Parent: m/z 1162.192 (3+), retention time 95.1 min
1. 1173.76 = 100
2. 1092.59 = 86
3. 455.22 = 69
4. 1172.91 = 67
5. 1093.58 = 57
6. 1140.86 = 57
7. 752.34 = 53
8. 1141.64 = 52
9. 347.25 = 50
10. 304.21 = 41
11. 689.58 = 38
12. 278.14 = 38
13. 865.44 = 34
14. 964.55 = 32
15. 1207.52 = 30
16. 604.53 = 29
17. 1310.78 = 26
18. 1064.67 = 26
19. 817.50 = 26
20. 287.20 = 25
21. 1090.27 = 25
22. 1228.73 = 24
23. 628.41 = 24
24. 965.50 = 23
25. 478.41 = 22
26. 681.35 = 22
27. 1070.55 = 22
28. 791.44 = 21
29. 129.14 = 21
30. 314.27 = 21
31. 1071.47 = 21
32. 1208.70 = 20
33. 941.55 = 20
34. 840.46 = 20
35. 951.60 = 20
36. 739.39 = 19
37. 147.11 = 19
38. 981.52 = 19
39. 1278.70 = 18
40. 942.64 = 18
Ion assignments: 147.11 y1 +K; 278.14 y2 +M; 478.41 y4 +SI; 739.39 y6 +FN; 840.46 y7 +T; 941.55 y8 +T; 1070.55 y9 +E; 1207.52 y10 +H; 604.53 y10++; 689.58 y12++ +GI; 1172.91 y21++; 1310.78 y23++ +FQ; 304.21 b2 +FR; 455.22 b3 +C[Trioxidation]; 681.35 b5 +PE; 752.34 b6 +A; 865.44 b7 +L; 129.14 y1-H2O; 287.20 b2-NH3; 1208.70 y10 iso1
Candidate: FRC[Trioxidation]PEALFQPSFLGM[Oxidation]ESCGIHETTFNSIMK, 0.85
Modifications: trioxidation on C3 and oxidation on M15 | Share of listed intensity explained: 47% | Measured neutral mass: 3483.554 Da | Residues whose order the peaks leave open: F1-R2, P4-E5, F8-Q9, P10-C18, G19-I20, F25-N26, S27-I28

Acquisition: In terms of species, the sample is from Mus musculus. Conditions of this sample: strain: TX1072 female embryonic stem cell line or derived clone; material: embryonic stem cell nuclear extract; extract: anti-FLAG immunoprecipitation, on-bead digest. Proteolytic enzyme: trypsin. The mass spectrometer used was Orbitrap Fusion, with HCD as the fragmentation method. Fragment tolerance: 0.5 m/z.